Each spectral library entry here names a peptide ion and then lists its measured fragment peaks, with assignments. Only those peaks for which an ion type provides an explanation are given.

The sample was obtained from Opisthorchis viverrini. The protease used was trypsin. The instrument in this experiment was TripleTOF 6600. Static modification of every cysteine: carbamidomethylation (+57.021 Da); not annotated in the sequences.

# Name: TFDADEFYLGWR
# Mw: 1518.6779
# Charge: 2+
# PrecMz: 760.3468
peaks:
120.081; 23 imm. F
221.127; 100 a2
364.149; 41 b3
417.184; 15 b4-H2O
418.221; 38 y3
531.306; 22 y4
694.372; 54 y5
841.437; 66 y6
970.504; 15 y7
1085.534; 64 y8
1156.551; 31 y9
1271.584; 85 y10
Reliability: 0.99